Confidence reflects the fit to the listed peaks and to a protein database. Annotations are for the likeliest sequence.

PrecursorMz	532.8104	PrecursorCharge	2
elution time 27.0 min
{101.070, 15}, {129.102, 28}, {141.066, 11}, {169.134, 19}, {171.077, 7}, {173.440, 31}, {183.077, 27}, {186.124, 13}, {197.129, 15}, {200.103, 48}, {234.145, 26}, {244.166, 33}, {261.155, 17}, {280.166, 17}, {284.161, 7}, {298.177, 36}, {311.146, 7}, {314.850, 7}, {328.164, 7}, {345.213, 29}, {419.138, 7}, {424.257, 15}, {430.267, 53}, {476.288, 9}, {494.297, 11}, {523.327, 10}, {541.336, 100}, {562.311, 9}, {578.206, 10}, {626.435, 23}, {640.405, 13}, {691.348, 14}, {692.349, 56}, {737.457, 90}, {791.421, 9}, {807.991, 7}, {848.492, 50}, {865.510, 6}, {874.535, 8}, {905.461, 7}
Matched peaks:
541.336: y5
737.457: y7
848.492: y8-NH3
200.103: b2
298.177: internal PVT
244.166: y2
345.213: y3
129.102: y1-H2O
183.077: b2-NH3
169.134: internal PV-CO
280.166: internal PVT-H2O
101.070: Imm-Q
197.129: internal PV
424.257: y8-H2O++
640.405: y6
494.297: internal PVPVT
523.327: y5-H2O
328.164: b3
865.510: y8
Putative peptide: AQQPVPVTPK (firm, 99%)
Modifications: none; Theoretical neutral mass: 1063.6026 Da; Mass error: +3.4 ppm; Bonds covered: 6 of 9; From protein: Transcription factor E2F8 (E2F8, A0AVK6); Species: Homo sapiens; Observed mass: 1063.606 Da; Order not fixed by the main ion series: A1-Q2, P6-V7, P9-K10

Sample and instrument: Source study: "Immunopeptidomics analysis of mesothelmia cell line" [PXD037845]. Sampled organism(s): Homo sapiens. Peptides analyzed as is, no protease digest. The measurements were made on Orbitrap Fusion.